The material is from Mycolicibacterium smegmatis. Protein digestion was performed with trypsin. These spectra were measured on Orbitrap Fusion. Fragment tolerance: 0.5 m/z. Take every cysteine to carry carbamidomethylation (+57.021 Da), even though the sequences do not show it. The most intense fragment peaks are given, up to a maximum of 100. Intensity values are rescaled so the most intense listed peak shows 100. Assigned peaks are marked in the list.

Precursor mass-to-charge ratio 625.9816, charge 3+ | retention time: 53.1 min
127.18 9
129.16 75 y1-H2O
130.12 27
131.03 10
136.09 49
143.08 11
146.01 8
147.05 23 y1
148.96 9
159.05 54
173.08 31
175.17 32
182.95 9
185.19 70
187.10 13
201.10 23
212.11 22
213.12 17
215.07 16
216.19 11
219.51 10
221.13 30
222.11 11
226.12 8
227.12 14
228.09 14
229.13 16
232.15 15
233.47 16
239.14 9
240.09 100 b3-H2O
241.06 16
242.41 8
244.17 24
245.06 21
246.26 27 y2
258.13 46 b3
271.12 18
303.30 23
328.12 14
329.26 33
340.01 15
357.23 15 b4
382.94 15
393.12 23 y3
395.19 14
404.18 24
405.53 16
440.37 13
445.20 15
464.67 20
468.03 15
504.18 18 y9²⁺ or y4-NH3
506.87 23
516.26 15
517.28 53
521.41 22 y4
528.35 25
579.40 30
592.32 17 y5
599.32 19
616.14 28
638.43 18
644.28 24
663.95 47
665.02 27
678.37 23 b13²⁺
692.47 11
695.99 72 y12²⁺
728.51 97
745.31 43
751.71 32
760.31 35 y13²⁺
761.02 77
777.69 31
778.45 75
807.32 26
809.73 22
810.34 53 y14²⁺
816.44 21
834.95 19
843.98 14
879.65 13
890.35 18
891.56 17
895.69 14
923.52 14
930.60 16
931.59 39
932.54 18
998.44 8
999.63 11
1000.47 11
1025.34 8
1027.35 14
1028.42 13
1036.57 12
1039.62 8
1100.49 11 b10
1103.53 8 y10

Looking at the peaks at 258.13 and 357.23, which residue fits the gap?
Peak-to-peak difference 99.10; matches valine (V), residue mass 99.07.

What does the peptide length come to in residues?
17 residues long.

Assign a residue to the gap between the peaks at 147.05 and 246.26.
The difference is 99.21, which corresponds to valine (V), residue mass 99.07.

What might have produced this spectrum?
GSLVEMRPDDLAAQM(ox)VK [almost certain, 99%]

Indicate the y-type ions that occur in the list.
y1, y2, y3, y4, y5, y10, y12, y13 and y14.

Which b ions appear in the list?
b3, b4, b10 and b13.